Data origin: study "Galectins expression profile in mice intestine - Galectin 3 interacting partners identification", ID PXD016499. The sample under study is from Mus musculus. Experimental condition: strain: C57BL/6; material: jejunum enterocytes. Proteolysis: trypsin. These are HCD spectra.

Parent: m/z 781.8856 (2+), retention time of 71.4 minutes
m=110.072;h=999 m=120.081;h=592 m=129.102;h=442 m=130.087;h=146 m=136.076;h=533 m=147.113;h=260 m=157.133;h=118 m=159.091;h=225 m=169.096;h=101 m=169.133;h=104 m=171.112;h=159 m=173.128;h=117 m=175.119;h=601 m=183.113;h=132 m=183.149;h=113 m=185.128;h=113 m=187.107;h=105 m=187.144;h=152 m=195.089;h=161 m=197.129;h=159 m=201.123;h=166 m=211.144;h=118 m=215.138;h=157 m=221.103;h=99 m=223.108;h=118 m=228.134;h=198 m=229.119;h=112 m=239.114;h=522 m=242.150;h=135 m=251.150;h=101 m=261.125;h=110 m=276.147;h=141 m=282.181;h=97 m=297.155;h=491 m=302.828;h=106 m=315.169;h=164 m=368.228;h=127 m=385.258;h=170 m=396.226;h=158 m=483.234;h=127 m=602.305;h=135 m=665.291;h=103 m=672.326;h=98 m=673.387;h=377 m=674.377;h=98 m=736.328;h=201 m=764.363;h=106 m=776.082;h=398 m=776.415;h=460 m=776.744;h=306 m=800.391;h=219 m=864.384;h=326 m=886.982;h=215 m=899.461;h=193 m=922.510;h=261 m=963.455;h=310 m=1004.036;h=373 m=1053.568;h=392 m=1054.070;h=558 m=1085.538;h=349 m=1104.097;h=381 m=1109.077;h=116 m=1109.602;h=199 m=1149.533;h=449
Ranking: {"AGVSVWVQAVEM(+15.99)DR": "99%"}
Mods: oxidation on M12
Precursor mass error: +0.5 ppm
Explained intensity: 27%
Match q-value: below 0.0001
Taxon: Mus musculus
Measured neutral mass: 1561.757 Da
Fragment matches: imm(W) (159.091), y1 (175.119), b3 (228.134), b4-H2O (297.155), b4 (315.169), b5-H2O (396.226), y5 (665.291), y6-CH4SO (672.326), y6 (736.328), y7-CH4SO (800.391), y7 (864.384), y8-CH4SO (899.461), y8 (963.455), y9-CH4SO (1085.538), y9 (1149.533)